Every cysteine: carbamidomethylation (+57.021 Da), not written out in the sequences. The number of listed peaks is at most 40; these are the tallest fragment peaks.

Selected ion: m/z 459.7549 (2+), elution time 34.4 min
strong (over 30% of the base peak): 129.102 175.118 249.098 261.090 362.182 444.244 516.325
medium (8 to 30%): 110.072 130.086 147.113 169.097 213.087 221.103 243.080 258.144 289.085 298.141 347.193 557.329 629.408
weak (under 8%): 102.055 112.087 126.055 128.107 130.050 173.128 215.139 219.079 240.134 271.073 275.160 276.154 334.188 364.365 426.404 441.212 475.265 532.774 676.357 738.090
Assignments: y1 +K at 147.113; y2 +E at 276.154; y3 +A at 347.193; y4 +P at 444.244; y5 +L at 557.329; b2 +(pyro)-QH at 249.098; b3 +I at 362.182; b4 +L at 475.265; y1-H2O at 129.102; y1-NH3 at 130.086; y2-H2O at 258.144; a2 at 221.103; a3 at 334.188; int PA at 169.097; int PAE at 298.141; imm. E at 102.055; imm. H at 110.072
Leading candidate: (pyro)-QHILPAEK, probability 99%
Mods: cyclisation to pyroglutamate on the N-terminus; Calculated monoisotopic mass: 917.4971 Da; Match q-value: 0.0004; Source protein: Acyl-CoA dehydrogenase family member 11 (ACAD11, Q709F0); Taxon: Homo sapiens; Order taken from the database: Q1-H2

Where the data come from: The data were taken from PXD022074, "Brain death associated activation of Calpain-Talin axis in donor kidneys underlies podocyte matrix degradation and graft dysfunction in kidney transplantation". The sample was taken from Homo sapiens. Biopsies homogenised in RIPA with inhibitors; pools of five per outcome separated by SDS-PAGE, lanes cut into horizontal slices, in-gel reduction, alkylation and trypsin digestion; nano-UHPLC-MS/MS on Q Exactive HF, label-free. Peptides were generated by digestion with trypsin. Acquired on Q Exactive HF.